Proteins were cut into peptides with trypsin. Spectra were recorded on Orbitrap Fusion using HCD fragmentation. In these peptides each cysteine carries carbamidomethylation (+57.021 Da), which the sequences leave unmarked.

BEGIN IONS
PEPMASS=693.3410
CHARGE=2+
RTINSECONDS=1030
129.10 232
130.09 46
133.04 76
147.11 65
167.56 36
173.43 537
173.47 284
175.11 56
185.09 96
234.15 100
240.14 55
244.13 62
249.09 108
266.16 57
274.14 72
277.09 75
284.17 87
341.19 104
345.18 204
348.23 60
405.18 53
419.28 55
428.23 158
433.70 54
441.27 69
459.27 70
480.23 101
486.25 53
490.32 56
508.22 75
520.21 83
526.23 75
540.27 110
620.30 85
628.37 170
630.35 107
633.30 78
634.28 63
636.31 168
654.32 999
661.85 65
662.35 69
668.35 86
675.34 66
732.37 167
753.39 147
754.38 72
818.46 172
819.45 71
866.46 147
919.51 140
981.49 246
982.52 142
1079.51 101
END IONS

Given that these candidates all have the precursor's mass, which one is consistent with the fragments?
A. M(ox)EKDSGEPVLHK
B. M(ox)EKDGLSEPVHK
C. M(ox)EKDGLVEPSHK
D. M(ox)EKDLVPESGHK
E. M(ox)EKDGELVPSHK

D, peptide M(ox)EKDLVPESGHK. Count the b and y ions that match: 7 for A, 7 for B, 7 for C, 13 for D and 7 for E.

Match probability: 0.99
Matched peaks: 147.11 [y1] | 284.17 [y2] | 341.19 [y3] | 428.23 [y4] | 654.32 [y6] | 753.39 [y7] | 866.46 [y8] | 981.49 [y9] | 277.09 [b2] | 405.18 [b3] | 520.21 [b4] | 633.30 [b5] | 732.37 [b6] | 129.10 [y1-H2O] | 130.09 [y1-NH3] | 266.16 [y2-H2O] | 636.31 [y6-H2O] | 249.09 [a2]